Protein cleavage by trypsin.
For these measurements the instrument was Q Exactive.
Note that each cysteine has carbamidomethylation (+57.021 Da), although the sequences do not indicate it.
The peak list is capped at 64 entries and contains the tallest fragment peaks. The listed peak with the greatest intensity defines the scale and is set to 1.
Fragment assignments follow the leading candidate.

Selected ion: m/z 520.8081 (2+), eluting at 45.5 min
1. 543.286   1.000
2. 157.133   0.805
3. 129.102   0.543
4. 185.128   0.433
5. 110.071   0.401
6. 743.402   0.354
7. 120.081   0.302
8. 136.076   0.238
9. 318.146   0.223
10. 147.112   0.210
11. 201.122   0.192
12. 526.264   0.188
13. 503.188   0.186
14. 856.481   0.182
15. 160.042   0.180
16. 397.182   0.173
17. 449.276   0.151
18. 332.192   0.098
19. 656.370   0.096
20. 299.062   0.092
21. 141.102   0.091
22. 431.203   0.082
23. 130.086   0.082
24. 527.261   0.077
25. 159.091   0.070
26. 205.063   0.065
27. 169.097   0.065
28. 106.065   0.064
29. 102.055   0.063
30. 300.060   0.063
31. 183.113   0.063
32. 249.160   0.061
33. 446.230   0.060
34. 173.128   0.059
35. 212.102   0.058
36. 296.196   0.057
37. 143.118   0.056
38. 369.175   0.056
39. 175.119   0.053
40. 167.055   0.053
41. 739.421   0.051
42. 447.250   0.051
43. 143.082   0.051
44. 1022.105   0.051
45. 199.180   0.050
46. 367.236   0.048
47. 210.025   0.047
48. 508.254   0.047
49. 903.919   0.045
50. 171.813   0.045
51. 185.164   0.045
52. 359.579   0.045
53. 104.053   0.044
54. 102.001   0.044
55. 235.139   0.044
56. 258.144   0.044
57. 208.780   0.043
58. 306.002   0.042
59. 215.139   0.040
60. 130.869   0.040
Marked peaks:
| m/z | ion |
|---|---|
| 147.112 | y1 |
| 332.192 | y3 |
| 446.230 | y4 |
| 543.286 | y5 |
| 656.370 | y6 |
| 743.402 | y7 |
| 856.481 | y8 |
| 185.128 | b2 |
| 129.102 | y1-H2O |
| 130.086 | y1-NH3 |
| 201.122 | y2-NH3 |
| 526.264 | y5-NH3 |
| 367.236 | b4-H2O |
| 157.133 | a2 |
| 212.102 | int(PN) |
| 397.182 | int(PNNA) |
Leading candidate: ALLSLPNNAK (high, 99%)
Modifications: none
Chemical formula: C46H81N13O14
Calculated monoisotopic mass: 1039.6026 Da
Precursor error: -0.9 ppm
Matched intensity: 55%
Backbone bonds with an ion: 7 of 9
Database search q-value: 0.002
Neutral mass: 1039.602 Da